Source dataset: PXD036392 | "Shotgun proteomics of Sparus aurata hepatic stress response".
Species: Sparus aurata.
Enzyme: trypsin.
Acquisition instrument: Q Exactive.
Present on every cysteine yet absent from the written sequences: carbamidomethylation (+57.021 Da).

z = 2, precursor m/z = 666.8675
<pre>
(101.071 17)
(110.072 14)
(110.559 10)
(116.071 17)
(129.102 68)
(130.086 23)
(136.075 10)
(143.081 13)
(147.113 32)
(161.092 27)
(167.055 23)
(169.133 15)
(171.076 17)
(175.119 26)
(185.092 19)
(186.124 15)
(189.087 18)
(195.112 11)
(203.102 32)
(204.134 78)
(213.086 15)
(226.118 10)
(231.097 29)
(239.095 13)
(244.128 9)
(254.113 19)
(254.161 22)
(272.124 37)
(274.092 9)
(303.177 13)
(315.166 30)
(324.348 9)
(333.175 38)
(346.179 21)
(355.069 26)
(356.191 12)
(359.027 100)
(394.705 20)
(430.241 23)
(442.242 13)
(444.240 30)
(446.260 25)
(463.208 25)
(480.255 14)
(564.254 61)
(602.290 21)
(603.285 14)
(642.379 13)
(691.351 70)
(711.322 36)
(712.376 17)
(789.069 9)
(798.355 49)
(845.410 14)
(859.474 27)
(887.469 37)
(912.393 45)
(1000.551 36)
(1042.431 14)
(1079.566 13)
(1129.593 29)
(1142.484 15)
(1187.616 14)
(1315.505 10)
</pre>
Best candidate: PRPEPNPVIEGK [0.99]
PTMs: none
Error: +0.5 ppm
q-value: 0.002
Source protein: NADH dehydrogenase [ubiquinone] 1 alpha subcomplex subunit 8 (NDUFA8, A0A671XTE8)
Stretches of unproven order: P1-R2, P3-E4, P5-N6
Labelled peaks: 129.102 y1-H2O, 130.086 y1-NH3, 147.113 y1, 186.124 y2-H2O, 204.134 y2, 254.161 b2, 315.166 y3-H2O, 333.175 y3, 346.179 b6^2, 394.705 b7^2, 444.240 b8^2, 446.260 y4, 480.255 b4, 642.379 y6, 691.351 b6, 859.474 a8, 887.469 b8, 1000.551 b9, 1079.566 y10, 1129.593 b10